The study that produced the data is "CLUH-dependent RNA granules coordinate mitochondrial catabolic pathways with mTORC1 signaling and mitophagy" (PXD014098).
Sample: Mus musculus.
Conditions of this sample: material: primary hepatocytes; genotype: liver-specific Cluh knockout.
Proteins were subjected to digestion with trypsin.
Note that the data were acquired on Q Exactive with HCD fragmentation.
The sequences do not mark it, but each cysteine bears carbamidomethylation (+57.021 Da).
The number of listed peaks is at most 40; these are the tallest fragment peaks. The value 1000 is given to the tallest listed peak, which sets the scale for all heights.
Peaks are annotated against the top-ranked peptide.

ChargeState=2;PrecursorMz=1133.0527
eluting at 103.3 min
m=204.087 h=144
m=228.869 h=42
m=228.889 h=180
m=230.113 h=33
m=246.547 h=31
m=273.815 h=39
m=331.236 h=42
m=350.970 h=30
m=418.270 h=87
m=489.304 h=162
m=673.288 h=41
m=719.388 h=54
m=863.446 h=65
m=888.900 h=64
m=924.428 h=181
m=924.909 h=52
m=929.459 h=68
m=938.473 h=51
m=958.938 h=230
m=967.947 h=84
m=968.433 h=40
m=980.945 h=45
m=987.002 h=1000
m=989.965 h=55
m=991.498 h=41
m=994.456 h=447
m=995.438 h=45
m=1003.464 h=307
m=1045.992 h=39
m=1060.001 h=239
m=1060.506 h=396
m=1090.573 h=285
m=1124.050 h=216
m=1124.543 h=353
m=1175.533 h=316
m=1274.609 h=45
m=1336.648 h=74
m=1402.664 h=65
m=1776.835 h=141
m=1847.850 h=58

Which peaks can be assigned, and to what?
331.236 [y3]; 418.270 [y4]; 489.304 [y5]; 719.388 [y7]; 863.446 [y9]; 991.498 [y10]; 1090.573 [y11]; 1336.648 [y13]; 938.473 [y17++]; 987.002 [y18++]; 929.459 [b7]; 1060.506 [b8]; 1175.533 [b9]; 1274.609 [b10]; 1402.664 [b11]; 1776.835 [b15]; 888.900 [b15++]; 1847.850 [b16]; 924.428 [b16++]; 967.947 [b17++]; 1003.464 [b18++]; 1060.001 [b19++]; 958.938 [b17-H2O++]; 994.456 [b18-H2O++]; 1124.050 [prec-H2O++]; 1124.543 [prec-NH3++]; 230.113 [ASA internal]

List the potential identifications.
YEPRFHVMDVQGSTEASAIK
Match probability: 99%

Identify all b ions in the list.
b7, b8, b9, b10, b11, b15, b16, b17, b18 and b19.

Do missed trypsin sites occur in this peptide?
Missed cleavages: 1; C-terminal to R4.

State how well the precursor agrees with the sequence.
We calculate m/z 1133.0521, so the error is +0.6 ppm.